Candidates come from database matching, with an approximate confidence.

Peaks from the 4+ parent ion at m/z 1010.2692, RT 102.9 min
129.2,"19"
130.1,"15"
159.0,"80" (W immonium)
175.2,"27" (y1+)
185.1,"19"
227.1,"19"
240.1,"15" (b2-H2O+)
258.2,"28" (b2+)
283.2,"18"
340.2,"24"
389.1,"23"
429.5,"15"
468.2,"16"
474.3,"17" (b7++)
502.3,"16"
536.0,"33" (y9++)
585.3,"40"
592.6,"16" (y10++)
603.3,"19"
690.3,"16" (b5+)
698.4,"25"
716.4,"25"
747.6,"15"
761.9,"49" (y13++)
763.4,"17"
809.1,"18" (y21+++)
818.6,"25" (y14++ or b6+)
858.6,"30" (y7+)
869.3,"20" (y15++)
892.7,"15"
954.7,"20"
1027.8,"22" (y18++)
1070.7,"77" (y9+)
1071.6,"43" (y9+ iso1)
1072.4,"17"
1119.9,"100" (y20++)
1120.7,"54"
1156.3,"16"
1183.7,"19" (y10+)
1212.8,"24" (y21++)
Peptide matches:
- EKFWVQEEPANQGAWPSFGLTLPEILPDHFTGLKR (0.90)
Mods: none | Calculated mass: 4037.0476 Da | Mass error: +0.0 ppm | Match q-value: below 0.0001 | Protein's organism: Mycolicibacterium smegmatis | Observed mass: 4037.048 Da | Order taken from the database: E1-K2, F3-V5, Q6-E7, E8-A14, P16-S17, F18-L20, T21-L22, P23-I25, P27-D28, H29-K34

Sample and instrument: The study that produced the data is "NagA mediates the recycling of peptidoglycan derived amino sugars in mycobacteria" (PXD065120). Sample from Mycolicibacterium smegmatis. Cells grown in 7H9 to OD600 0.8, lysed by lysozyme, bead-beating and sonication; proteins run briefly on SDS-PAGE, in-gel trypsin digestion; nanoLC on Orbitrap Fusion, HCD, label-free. Conditions of this sample: material: whole cells; medium: Middlebrook 7H9; time: mid-exponential phase (OD600 0.8); genotype: wild type. Protease: trypsin. Analysis was carried out on Orbitrap Fusion. Fragments were measured at unit resolution, so match them within 0.5 m/z.